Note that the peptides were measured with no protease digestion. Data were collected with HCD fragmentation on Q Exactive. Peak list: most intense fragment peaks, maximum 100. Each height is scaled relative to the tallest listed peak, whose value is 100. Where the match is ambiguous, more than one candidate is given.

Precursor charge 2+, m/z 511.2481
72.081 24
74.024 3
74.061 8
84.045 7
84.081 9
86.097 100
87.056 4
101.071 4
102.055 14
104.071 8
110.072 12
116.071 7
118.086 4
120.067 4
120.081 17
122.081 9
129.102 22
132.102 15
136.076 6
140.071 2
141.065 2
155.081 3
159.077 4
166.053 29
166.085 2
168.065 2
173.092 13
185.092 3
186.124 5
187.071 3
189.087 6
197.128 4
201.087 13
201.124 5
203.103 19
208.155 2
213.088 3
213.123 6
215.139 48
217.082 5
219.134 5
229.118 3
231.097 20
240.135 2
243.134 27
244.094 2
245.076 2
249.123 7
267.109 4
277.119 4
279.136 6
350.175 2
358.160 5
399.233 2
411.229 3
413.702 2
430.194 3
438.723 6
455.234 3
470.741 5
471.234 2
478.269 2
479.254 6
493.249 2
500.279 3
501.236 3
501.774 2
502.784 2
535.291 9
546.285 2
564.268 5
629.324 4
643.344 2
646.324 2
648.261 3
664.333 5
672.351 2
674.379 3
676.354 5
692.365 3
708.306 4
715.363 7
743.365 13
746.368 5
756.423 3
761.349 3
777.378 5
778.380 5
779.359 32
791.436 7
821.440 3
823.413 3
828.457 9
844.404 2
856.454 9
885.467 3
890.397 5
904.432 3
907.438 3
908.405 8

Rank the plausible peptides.
LEDEGKAM[Oxidation]L
Match confidence: secure, 99%
Lower-ranked matches: none in contention

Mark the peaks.
84.05: imm. E-H2O
84.08: imm. K-NH3
86.10: imm. L/I
102.06: imm. E
132.10: y1
215.14: a2
243.13: b2
279.14: y2
350.18: y3
358.16: b3
430.19: DEGK internal
478.27: y4
535.29: y5
646.32: y6-H2O
664.33: y6
715.36: a7
743.37: b7
761.35: y7-H2O
779.36: y7
844.40: y8-CH4SO
890.40: b8
908.41: y8